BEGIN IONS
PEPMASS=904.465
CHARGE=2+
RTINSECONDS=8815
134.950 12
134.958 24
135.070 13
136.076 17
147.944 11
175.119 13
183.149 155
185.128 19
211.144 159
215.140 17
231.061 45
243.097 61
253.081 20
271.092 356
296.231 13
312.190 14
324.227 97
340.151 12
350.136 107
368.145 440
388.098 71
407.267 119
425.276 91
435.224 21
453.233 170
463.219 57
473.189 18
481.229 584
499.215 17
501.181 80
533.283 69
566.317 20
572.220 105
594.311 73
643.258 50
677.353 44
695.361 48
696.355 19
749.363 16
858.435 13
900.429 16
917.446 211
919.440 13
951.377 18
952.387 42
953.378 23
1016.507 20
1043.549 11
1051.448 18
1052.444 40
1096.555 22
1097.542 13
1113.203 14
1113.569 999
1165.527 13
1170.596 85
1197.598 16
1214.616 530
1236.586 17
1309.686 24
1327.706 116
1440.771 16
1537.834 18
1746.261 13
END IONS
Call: [+26.0157]-EDPLLTPVPASENPFR, probability 0.90
PTMs: an acetaldehyde adduct on the N-terminus; Monoisotopic mass: 1806.9152 Da; Matched intensity: 82%; Backbone bonds with an ion: 10 of 15; Taxon: Mus musculus; Observed mass: 1806.915 Da; Stretches of unproven order: E1-D2, P9-A10, S11-E12, N13-F15
Interpreted peaks:
m/z 175.119: y1
m/z 183.149: int. PL-CO
m/z 211.144: int. PL
m/z 215.140: int. LT
m/z 243.097: a2
m/z 253.081: b2-H2O
m/z 271.092: b2
m/z 312.190: int. LTP
m/z 324.227: int. PLL
m/z 340.151: a3
m/z 350.136: b3-H2O
m/z 368.145: b3
m/z 425.276: int. PLLT
m/z 453.233: a4
m/z 463.219: b4-H2O
m/z 481.229: b4
m/z 499.215: int. PASEN
m/z 533.283: y4
m/z 566.317: a5
m/z 594.311: b5
m/z 677.353: b6-H2O
m/z 695.361: b6
m/z 749.363: y6
m/z 900.429: y8-NH3
m/z 917.446: y8
m/z 1016.507: y9
m/z 1113.569: y10
m/z 1197.598: y11-NH3
m/z 1214.616: y11
m/z 1309.686: y12-H2O
m/z 1327.706: y12
m/z 1537.834: y14

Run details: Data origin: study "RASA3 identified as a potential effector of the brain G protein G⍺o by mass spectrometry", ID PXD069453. The sample was sourced from Mus musculus. Conditions of this sample: material: whole brain lysate immunoprecipitate; treatment: anti-Gαo IP, GDP; dose: 100 µM nucleotide; extract: gel plug in-gel tryptic digest. The peptides come from proteins digested with trypsin. Which instrument and fragmentation? Q Exactive Plus and HCD.